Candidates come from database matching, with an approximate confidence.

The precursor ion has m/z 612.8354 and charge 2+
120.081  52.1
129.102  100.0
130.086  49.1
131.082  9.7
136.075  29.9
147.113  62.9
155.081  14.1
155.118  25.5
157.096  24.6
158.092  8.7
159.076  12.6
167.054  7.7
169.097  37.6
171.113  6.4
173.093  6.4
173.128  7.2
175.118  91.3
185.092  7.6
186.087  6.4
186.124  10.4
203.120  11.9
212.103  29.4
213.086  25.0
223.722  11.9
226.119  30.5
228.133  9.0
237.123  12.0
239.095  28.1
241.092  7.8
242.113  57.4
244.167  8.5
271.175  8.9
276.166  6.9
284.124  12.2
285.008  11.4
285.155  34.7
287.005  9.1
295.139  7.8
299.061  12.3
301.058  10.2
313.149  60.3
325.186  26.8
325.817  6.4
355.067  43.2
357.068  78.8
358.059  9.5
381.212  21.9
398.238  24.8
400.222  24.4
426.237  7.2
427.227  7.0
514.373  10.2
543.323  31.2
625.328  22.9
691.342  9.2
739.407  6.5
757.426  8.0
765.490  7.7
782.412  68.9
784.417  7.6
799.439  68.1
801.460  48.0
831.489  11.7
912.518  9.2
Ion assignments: y1+ 175.12, y6+ 799.44, y6++ 400.22, y7+ 912.52, b3+ 242.11, b4+ 313.15, b5+ 426.24, y1-NH3+ 158.09, y6-NH3+ 782.41, b4-H2O+ 295.14, a4+ 285.16, a5+ 398.24, GPA internal 226.12, PEELR internal 625.33
Leading candidate: SGPALPEELRR [90%]
PTMs: none; Elemental formula: C52H89N17O17; Theoretical neutral mass: 1223.6622 Da; Precursor mass error: -4.9 ppm; Share of listed intensity explained: 34%; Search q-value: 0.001; Organism: Mus musculus; Observed mass: 1223.656 Da; Order not shown by the fragments: S1-P3, P6-R10

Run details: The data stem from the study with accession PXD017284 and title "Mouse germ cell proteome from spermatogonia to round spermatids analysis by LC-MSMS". The material is from Mus musculus. Sample details: material: male germ cells; fraction: fraction 2. Protease for the digest: trypsin. Spectra were recorded on Q Exactive HF using HCD fragmentation.